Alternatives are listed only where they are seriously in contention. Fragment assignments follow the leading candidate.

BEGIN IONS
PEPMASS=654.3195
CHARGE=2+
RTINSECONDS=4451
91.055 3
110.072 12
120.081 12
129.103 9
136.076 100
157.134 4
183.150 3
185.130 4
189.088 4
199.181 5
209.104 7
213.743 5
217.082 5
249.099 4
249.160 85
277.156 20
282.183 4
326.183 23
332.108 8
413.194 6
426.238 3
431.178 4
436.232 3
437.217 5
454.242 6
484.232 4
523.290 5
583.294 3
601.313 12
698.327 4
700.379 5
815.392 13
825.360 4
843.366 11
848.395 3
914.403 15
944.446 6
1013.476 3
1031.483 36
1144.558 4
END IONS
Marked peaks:
- immonium H, 110.072
- immonium F, 120.081
- immonium Y, 136.076
- internal SE-28, 189.088
- internal HA, 209.104
- internal SE, 217.082
- a(2), 249.160
- b(2), 277.156
- y(3), 326.183
- internal SED, 332.108
- internal FQH, 413.194
- internal SEDV, 431.178
- y(4)-18, 436.232
- y(4)-17, 437.217
- y(4), 454.242
- internal FQHA, 484.232
- y(5), 601.313
- y(6), 700.379
- y(8), 944.446
- y(9)-18, 1013.476
- y(9), 1031.483
- y(10), 1144.558
Putative IDs: {"YLSEDVFQHAV": "very high"}
Formula: C60H86N14O19
Calculated mass: 1306.6194 Da
Precursor mass error: +3.9 ppm
Matched intensity: 78%
Bond coverage: 7 of 10
From protein: Leucyl-cystinyl aminopeptidase (LNPEP, Q9UIQ6)
Position in protein: 562-572
Species: Homo sapiens
Precursor neutral mass: 1306.624 Da
Order not shown by the fragments: E4-D5, H9-V11

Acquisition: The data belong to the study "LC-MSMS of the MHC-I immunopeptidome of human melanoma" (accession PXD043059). The sample analysed here came from Homo sapiens. Recorded for this sample: extract: MHC class I immunoprecipitated peptides. Digestion enzyme: none used. The instrument used was orbitrap.